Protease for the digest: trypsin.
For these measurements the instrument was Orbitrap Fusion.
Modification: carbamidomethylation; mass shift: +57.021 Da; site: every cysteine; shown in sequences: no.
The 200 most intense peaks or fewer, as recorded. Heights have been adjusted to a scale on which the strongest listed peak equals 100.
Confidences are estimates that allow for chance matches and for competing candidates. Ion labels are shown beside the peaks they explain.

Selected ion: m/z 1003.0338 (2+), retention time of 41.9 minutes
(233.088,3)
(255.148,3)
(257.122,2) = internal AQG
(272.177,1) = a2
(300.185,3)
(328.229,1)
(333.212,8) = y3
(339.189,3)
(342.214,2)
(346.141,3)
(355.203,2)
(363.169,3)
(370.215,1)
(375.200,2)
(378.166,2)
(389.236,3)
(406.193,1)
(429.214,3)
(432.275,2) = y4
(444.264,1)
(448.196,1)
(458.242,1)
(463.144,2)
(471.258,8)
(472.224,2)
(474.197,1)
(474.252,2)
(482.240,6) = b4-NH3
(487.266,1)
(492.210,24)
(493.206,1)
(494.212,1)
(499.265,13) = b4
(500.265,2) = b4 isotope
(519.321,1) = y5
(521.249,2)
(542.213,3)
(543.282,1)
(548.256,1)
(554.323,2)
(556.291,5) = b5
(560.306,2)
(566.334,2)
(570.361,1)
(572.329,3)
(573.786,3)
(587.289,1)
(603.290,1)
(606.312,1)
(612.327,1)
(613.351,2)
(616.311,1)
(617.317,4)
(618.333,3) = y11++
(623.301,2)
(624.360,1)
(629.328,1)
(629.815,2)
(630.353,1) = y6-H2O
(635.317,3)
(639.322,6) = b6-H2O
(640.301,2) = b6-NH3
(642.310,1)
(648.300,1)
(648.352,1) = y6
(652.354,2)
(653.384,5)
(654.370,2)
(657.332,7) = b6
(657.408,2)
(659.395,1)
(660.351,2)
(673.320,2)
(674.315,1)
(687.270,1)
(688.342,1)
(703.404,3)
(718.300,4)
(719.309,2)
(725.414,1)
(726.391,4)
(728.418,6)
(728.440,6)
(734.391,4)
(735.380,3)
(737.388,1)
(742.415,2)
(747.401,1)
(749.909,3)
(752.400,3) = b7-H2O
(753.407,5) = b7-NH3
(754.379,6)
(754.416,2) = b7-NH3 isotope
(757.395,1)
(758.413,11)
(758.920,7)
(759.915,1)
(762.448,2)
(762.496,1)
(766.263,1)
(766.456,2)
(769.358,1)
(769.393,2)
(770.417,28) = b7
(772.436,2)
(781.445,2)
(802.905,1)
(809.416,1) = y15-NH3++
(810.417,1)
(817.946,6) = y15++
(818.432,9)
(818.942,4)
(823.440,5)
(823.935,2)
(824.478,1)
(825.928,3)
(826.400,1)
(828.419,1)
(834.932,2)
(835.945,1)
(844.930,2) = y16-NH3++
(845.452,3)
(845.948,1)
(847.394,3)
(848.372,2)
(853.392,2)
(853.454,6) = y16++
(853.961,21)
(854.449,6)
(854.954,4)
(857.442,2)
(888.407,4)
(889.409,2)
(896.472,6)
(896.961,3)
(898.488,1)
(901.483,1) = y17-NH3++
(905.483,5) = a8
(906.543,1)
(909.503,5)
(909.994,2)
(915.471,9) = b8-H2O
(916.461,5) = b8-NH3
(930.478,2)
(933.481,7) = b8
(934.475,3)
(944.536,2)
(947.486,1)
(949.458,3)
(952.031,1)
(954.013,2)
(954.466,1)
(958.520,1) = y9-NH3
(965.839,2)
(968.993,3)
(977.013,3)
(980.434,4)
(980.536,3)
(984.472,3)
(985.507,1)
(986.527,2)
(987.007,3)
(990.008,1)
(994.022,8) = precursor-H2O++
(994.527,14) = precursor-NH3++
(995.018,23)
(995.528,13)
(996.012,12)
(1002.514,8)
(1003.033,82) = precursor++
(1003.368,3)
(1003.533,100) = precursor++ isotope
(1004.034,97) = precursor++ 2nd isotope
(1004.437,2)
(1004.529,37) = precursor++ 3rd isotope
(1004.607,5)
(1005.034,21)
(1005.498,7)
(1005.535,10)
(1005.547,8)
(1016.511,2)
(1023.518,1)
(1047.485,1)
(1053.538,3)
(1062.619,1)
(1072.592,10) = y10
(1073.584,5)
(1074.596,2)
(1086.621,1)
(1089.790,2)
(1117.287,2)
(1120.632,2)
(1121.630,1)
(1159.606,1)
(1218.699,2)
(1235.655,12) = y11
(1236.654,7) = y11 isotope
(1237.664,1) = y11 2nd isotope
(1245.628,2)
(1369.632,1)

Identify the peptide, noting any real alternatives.
WLAQGTIYPDVIESVSVK
Confidence: confident
Runners-up: nothing close
Apparently also in the isolation window: NTFEPEAVGTLISDTVVSK/2 at m/z 1004.02, with b3 at 363.169, b4 at 492.210, b6 at 718.300, b8 at 888.407, y12 at 1218.699